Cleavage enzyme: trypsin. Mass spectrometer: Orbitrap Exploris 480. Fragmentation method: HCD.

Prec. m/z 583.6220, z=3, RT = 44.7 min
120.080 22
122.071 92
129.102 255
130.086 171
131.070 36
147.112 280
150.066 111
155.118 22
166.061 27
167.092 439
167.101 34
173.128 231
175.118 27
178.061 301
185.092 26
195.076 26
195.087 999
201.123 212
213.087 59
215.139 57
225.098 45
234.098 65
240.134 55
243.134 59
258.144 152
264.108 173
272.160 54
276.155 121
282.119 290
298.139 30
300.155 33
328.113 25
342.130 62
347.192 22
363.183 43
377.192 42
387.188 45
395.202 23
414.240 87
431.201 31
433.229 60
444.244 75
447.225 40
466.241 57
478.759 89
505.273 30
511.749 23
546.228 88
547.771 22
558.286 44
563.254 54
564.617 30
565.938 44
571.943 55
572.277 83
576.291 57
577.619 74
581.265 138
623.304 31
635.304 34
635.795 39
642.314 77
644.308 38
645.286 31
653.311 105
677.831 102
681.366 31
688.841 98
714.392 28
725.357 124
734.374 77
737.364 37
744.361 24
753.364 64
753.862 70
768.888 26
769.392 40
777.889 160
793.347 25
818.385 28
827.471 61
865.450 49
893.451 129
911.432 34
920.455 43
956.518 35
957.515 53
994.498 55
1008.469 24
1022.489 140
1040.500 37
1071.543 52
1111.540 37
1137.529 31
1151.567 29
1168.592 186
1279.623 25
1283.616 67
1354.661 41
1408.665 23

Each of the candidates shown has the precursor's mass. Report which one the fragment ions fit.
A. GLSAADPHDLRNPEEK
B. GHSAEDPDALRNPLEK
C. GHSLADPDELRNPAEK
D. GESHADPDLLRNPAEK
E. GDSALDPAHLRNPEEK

C fits best. Number of matched b and y ions: 4 for A, 7 for B, 25 for C, 10 for D and 3 for E.

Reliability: very high
Annotated peaks: [(147.112, "y1 +K"), (276.155, "y2 +E"), (347.192, "y3 +A"), (444.244, "y4 +P"), (558.286, "y5 +N"), (714.392, "y6 +R"), (827.471, "y7 +L"), (414.240, "y7²⁺"), (956.518, "y8 +E"), (478.759, "y8²⁺"), (1071.543, "y9 +D"), (1168.592, "y10 +P"), (1283.616, "y11 +D"), (642.314, "y11²⁺"), (1354.661, "y12 +A"), (677.831, "y12²⁺"), (734.374, "y13²⁺ +L"), (777.889, "y14²⁺ +S"), (564.617, "y15³⁺ +H"), (195.087, "b2 +GH"), (282.119, "b3 +S"), (395.202, "b4 +L"), (466.241, "b5 +A"), (581.265, "b6 +D"), (793.347, "b8 +PD"), (653.311, "b12²⁺"), (129.102, "y1-H2O"), (130.086, "y1-NH3"), (258.144, "y2-H2O"), (1151.567, "y10-NH3"), (576.291, "y10-NH3²⁺"), (768.888, "y14-H2O²⁺"), (264.108, "b3-H2O"), (377.192, "b4-H2O"), (563.254, "b6-H2O"), (644.308, "b12-H2O²⁺"), (167.092, "a2"), (577.619, "p-H2O³⁺"), (173.128, "SL-CO internal"), (185.092, "DP-CO internal"), (201.123, "SL internal"), (213.087, "DP internal"), (215.139, "EL-CO internal"), (225.098, "HS internal"), (243.134, "EL internal"), (272.160, "SLA internal"), (298.139, "PAE internal"), (300.155, "LAD internal"), (328.113, "DPD internal"), (342.130, "PDE internal"), (387.188, "SLAD internal"), (725.357, "PDELRN internal"), (769.392, "y14-H2O²⁺ 13C")]